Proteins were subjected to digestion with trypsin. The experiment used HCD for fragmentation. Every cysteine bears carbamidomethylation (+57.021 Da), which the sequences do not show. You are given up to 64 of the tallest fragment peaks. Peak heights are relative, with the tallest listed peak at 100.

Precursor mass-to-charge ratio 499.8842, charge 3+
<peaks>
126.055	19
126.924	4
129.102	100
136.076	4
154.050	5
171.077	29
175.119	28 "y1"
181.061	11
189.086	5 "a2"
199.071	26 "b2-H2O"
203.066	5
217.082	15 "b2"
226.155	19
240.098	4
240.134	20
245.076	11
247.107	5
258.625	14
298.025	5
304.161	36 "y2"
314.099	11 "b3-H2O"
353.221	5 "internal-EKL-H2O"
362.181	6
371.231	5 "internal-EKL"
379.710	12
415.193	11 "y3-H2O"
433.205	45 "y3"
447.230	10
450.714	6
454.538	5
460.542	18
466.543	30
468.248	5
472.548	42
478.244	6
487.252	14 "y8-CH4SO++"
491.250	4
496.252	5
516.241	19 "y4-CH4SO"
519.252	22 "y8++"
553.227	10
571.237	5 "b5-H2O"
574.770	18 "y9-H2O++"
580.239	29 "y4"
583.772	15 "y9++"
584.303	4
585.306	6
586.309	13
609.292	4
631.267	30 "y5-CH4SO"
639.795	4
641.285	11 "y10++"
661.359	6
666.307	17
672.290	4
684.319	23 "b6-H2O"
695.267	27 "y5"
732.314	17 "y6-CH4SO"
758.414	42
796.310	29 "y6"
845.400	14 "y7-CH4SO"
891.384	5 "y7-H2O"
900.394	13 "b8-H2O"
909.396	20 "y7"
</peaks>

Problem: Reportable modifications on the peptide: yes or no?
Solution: Yes. To be listed: oxidation on M9.

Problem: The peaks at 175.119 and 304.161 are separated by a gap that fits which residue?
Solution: Difference 129.042, in line with glutamate (E) (residue mass 129.043).

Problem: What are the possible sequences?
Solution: ESDEKLTDM(+15.99)EER - firm

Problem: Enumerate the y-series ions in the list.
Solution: y1, y2, y3, y4, y5, y6, y7, y8, y9 and y10.